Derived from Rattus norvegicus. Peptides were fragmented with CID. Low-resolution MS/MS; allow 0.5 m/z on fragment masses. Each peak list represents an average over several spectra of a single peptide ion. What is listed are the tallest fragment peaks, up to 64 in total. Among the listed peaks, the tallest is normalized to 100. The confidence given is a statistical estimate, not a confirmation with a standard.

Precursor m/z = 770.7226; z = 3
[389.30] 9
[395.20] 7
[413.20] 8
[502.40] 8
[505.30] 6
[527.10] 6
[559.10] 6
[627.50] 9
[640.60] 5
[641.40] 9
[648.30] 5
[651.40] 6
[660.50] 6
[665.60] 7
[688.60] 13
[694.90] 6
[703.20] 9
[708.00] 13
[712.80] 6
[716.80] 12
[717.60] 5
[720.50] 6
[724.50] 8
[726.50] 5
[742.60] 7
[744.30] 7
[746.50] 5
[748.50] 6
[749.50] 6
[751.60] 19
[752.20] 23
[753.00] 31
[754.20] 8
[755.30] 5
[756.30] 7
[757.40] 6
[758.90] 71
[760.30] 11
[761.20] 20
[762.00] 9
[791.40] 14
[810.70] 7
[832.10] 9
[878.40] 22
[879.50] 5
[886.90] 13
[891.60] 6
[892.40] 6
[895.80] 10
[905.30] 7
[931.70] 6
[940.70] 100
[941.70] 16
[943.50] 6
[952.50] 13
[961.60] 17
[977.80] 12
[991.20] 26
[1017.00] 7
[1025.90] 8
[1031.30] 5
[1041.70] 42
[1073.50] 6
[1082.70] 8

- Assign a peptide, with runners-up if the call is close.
  EVTTPYVRDEELSCSVLELK (99%)

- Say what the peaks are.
  * 389.30 = y3
* 413.20 = b4-H2O
* 502.40 = y4
* 627.50 = y16+++
* 660.50 = b11++
* 708.00 = b12-H2O++
* 716.80 = b12++
* 760.30 = b13++
* 761.20 = y13++
* 791.40 = y7
* 878.40 = y8
* 879.50 = y8 M+1
* 940.70 = y16++
* 952.50 = b17-H2O++
* 961.60 = b17++
* 991.20 = y17++
* 1025.90 = b18++
* 1041.70 = y18++